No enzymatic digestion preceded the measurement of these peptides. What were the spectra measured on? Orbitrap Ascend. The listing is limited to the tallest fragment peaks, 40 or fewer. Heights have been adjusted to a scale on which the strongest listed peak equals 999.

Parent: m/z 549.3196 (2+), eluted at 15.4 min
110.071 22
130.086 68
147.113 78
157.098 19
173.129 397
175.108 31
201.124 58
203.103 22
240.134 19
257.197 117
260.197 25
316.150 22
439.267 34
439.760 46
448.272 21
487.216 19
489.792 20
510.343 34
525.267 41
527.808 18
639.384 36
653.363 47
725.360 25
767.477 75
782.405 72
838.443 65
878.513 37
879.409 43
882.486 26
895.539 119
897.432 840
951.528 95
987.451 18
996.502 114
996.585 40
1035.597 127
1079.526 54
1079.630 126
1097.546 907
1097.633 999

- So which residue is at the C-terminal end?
  K (lysine).

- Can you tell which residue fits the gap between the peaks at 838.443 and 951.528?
  The step is 113.085; leucine or isoleucine (L/I) has residue mass 113.084 and matches it.

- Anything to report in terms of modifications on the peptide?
  No.

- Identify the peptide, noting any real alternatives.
    TTQKEHLLK	firm, 99%

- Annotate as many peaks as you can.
  1097.633 → p
895.539 → y7
951.528 → b8
147.113 → y1
767.477 → y6
130.086 → y1-NH3
838.443 → b7
439.760 → y7-NH3²⁺
996.585 → y8
878.513 → y7-NH3
639.384 → y5
439.267 → y7-H2O²⁺
510.343 → y4
175.108 → a2
260.197 → y2
725.360 → b6
110.071 → imm H
203.103 → b2
448.272 → y7²⁺
489.792 → y8-H2O²⁺
Probably mixed in: TVDEKNYTK/2 at m/z 549.28, with b2 201.124, b3 316.150, y4 525.267, y5 653.363, y6 782.405, y7 897.432, y8 996.502